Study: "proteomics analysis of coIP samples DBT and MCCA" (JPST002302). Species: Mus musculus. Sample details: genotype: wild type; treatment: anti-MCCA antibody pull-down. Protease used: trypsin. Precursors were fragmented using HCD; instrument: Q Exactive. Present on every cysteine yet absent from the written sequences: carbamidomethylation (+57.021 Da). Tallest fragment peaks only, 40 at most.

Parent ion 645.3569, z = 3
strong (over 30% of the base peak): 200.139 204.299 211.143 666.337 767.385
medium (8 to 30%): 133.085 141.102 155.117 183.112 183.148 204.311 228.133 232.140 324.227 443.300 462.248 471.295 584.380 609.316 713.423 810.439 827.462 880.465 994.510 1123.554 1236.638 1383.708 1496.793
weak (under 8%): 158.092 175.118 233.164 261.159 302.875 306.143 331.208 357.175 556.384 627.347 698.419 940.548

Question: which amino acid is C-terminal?
The residue is arginine (R).

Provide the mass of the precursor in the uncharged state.
It comes to 1933.049 Da, via (m/z − 1.00728) × 3.

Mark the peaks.
175.12 y1 +R; 232.14 y2 +G; 331.21 y3 +V; 462.25 y4 +M; 609.32 y5 +F; 666.34 y6 +G; 767.39 y7 +T; 880.47 y8 +I; 994.51 y9 +N; 1123.55 y10 +Q(+0.98); 1236.64 y11 +L; 1383.71 y12 +F; 1496.79 y13 +L; 228.13 b2 +NI; 698.42 b6; 940.55 b8 +LQ(+0.98); 158.09 y1-NH3; 200.14 a2; 183.15 internal IP-CO; 211.14 internal IP; 233.16 internal LF-CO; 261.16 internal LF; 306.14 internal TGF; 324.23 internal IPL; 357.18 internal LQ(+0.98)N; 471.30 internal PLLF; 584.38 internal PLLFL; 713.42 internal PLLFLQ(+0.98)

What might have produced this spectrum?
{"NIPLLFLQ(+0.98)NITGFMVGR": 0.99}

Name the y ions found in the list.
y1, y2, y3, y4, y5, y6, y7, y8, y9, y10, y11, y12 and y13.

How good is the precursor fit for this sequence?
The expected m/z is 645.3571, making the error -0.3 ppm.